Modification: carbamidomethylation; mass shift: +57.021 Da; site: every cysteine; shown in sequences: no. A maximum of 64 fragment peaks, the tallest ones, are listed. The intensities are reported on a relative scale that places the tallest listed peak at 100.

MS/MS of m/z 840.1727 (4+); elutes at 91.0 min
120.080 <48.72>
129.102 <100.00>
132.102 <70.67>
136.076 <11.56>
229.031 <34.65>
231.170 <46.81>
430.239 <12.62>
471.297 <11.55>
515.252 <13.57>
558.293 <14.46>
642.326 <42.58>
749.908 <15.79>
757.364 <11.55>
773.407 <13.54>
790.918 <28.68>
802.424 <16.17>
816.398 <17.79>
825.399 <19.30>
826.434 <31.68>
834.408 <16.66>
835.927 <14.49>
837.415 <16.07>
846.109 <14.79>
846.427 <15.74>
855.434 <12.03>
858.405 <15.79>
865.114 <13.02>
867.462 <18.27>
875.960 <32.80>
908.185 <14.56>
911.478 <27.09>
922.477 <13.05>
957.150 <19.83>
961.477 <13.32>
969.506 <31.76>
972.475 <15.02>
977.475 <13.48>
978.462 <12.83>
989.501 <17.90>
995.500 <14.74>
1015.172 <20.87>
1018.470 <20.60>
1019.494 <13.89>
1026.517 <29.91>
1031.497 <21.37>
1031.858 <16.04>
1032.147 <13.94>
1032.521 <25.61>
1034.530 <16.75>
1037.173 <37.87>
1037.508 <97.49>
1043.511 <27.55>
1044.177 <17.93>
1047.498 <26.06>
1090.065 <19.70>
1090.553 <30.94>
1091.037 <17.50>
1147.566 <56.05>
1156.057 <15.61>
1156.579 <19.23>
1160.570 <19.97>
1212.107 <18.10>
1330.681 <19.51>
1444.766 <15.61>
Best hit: KQTIGNSCGTIGLIHAVAN[Deamidated]NQDKLGFEDGSVL
Estimated confidence: uncertain, 40%
Competing matches: KQTIGNSCGTIGLIHAVANN[Deamidated]QDKLGFEDGSVL, outside chance, 35%; KQTIGNSCGTIGLIHAVANNQ[Deamidated]DKLGFEDGSVL, outside chance, 10%
These differ only in where the modification sits.
Species: Homo sapiens
Precursor neutral mass: 3356.662 Da
Annotation (first sequence):
- 132.10: y1
- 1147.57: b22++
- 120.08: b2-H2O++
- 231.17: y2
- 875.96: b17++
- 826.43: b16++
- 1090.55: y21-H2O++
- 790.92: b15++
- 911.48: b18++
- 1047.50: b10
- 1160.57: b11
- 1090.07: b21++
- 1330.68: b13
- 867.46: b17-NH3++
- 1091.04: y21-NH3++
- 1034.53: y30+++
- 835.93: parent-NH3++++
- 1019.49: a10
- 515.25: b10-H2O++
- 471.30: b4

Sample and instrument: organism=Homo sapiens. Experimental condition: material: frontal cortex; clinical group: Alzheimer's disease. The peptides result from digestion with Lys-N. Setup: Orbitrap Eclipse, HCD.